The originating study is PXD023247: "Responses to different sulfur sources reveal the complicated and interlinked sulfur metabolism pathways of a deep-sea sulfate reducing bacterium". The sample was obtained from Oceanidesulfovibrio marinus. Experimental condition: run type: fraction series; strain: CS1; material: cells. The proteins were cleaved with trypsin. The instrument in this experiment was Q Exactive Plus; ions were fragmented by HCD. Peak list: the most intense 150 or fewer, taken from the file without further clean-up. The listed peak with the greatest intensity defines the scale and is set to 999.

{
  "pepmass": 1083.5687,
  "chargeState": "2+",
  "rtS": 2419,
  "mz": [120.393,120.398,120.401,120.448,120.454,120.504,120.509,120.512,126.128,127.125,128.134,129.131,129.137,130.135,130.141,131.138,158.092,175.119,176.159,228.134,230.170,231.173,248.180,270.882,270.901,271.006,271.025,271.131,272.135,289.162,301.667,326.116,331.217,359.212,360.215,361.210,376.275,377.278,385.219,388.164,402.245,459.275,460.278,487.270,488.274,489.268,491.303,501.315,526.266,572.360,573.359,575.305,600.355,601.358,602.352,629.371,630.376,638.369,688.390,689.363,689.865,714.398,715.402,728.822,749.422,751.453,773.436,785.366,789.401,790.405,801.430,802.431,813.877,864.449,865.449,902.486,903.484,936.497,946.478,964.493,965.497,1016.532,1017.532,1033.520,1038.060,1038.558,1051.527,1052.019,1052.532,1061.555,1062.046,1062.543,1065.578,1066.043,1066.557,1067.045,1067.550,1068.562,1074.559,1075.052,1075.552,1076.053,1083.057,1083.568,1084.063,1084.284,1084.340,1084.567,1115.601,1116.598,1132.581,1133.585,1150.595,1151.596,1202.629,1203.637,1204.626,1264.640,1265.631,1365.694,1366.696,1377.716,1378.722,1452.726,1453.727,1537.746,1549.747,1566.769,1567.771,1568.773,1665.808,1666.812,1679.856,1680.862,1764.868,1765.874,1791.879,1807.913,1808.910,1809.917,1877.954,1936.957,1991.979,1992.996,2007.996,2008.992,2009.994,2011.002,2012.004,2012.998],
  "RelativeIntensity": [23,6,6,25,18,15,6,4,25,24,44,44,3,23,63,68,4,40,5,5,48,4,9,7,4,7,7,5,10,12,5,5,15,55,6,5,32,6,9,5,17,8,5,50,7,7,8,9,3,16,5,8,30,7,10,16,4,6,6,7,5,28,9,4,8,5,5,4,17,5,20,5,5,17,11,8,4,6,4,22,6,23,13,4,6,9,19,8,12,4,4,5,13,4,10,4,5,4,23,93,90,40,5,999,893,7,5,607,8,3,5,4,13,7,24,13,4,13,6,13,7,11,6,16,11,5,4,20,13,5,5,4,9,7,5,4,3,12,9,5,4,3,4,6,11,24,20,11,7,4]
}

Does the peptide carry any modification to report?
Yes, it carries a TMT 6/10/11-plex tag on the N-terminus and carbamidomethylation on C11.

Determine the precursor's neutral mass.
First m/z − 1.00728, then × 2: 2165.123 Da.

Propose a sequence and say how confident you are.
(tmt)-EQLNSYSVNLC(cam)GAVLNR - 99%

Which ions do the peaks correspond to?
y1 (175.119), y2 (289.162), y3 (402.245), y4 (501.315), y6 (629.371), y7 (789.401), y8 (902.486), y9 (1016.532), y10 (1115.601), y11 (1202.629), y12 (1365.694), y13 (1452.726), y14 (1566.769), y15 (1679.856), y16 (1807.913), b1 (359.212), b2 (487.270), b3 (600.355), b4 (714.398), b5 (801.430), b6 (964.493), b7 (1051.527), b8 (1150.595), b9 (1264.640), b10 (1377.716), b11 (1537.746), b13 (1665.808), b14 (1764.868), b15 (1877.954), y1-17 (158.092), y2-17 (272.135), y3-17 (385.219), y14-17 (1549.747), b6-18 (946.478), b7-18 (1033.520), b8-18 (1132.581), a1 (331.217), a2 (459.275), a5 (773.436), a6 (936.497), prec-18^2+ (1074.559), prec-17^2+ (1075.052), prec^2+ (1083.568), internal LN (228.134), internal NLC(cam) (388.164), whole tag (230.170), reporter ion (126.128), reporter ion (127.125), reporter ion (128.134), reporter ion (129.131), reporter ion (129.137), reporter ion (130.135), reporter ion (130.141), reporter ion (131.138), whole tag iso1 (231.173), b1 iso1 (360.215), a2 iso1 (460.278), b2 iso1 (488.274), b3 iso1 (601.358), y6 iso1 (630.376), b4 iso1 (715.402), y7 iso1 (790.405), b5 iso1 (802.431), y8 iso1 (903.484), b6 iso1 (965.497), y9 iso1 (1017.532), b7 iso1 (1052.532), prec-17^2+ iso1 (1075.552), prec-17^2+ iso2 (1076.053), prec^2+ iso1 (1084.063), prec^2+ iso2 (1084.567), y10 iso1 (1116.598), b8-18 iso1 (1133.585), b8 iso1 (1151.596), y11 iso1 (1203.637), y12 iso1 (1366.696), b10 iso1 (1378.722), y13 iso1 (1453.727), y14 iso1 (1567.771), y14 iso2 (1568.773), b13 iso1 (1666.812), y15 iso1 (1680.862), b14 iso1 (1765.874), y16 iso1 (1808.910), y16 iso2 (1809.917)

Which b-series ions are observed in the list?
b1, b2, b3, b4, b5, b6, b7, b8, b9, b10, b11, b13, b14 and b15.

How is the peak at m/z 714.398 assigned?
m/z 714.398 is identified as b4, representing the first 4 residues (EQLN), charge 1+.

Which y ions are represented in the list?
y1, y2, y3, y4, y6, y7, y8, y9, y10, y11, y12, y13, y14, y15 and y16.